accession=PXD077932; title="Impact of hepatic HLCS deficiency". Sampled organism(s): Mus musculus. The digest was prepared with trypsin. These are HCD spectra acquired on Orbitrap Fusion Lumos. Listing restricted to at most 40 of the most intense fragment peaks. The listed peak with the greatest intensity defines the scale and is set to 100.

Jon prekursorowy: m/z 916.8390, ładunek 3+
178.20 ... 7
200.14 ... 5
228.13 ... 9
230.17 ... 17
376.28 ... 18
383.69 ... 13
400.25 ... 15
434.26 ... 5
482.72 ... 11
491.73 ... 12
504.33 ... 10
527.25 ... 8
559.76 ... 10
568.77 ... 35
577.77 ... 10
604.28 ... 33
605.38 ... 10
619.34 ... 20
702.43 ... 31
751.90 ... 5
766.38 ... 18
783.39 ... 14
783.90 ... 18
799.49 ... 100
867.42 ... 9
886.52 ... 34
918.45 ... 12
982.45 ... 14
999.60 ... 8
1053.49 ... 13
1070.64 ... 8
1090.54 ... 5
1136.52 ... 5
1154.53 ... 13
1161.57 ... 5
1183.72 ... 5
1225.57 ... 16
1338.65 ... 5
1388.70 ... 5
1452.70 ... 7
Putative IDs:
#1 [+229.1629]-GFGGAM[+15.9949]TDATALNILALSPPTQK[+229.1629] (99%)
Calculated monoisotopic mass: 2747.4933 Da
Intensity explained: 71%
Cleavages seen: 19 of 22
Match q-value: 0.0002
Order not fixed by the main ion series: G1-F2, G3-A5
Fragment matches: 376.28 y1; 504.33 y2; 605.38 y3; 702.43 y4; 799.49 y5; 400.25 y5²⁺; 886.52 y6; 999.60 y7; 1070.64 y8; 1183.72 y9; 434.26 b2; 619.34 b5; 766.38 b6; 867.42 b7; 982.45 b8; 1053.49 b9; 1154.53 b10; 1225.57 b11; 1338.65 b12; 1452.70 b13; 918.45 b8-CH4SO; 1090.54 b10-CH4SO; 1136.52 b10-H2O; 1161.57 b11-CH4SO; 1388.70 b13-CH4SO; 200.14 internal LN-CO; 228.13 internal LN; 230.17 cleaved tag